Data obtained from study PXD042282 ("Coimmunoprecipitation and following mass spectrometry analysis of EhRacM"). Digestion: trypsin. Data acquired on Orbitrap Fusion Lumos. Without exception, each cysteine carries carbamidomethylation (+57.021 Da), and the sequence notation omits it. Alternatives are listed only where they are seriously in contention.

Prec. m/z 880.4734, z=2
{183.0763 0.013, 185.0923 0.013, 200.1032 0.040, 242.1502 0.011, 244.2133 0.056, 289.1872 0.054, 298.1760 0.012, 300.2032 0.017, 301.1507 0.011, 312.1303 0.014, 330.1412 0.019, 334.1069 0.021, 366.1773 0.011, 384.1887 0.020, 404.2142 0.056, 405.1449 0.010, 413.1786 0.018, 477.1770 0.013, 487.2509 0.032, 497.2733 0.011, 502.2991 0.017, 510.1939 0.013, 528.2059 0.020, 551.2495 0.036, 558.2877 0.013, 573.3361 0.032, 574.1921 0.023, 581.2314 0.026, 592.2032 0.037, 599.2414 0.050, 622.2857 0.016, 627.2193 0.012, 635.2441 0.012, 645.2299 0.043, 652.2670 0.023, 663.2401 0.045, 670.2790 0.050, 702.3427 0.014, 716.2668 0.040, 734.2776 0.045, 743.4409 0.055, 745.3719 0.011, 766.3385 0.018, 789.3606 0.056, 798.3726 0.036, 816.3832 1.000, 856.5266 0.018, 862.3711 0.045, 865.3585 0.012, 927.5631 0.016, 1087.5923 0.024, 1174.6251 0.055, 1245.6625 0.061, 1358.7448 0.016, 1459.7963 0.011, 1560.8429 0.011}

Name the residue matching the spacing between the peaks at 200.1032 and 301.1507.
With a residue mass of 101.0477, threonine (T) matches the gap of 101.0475.

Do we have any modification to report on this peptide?
No, none.

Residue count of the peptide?
17 residues.

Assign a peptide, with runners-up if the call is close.
AQTTLASCAIGIANQLK
Confidence: secure

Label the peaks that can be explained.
{"b2-17": 183.0763, "b2": 200.1032, "b3": 301.1507, "b4-18": 384.1887, "b5-18": 497.2733, "y4": 502.2991, "y5": 573.3361, "y7": 743.4409, "y8": 856.5266, "y9": 927.5631, "y10": 1087.5923, "y11": 1174.6251, "y12": 1245.6625, "y13": 1358.7448, "y14": 1459.7963, "y15": 1560.8429}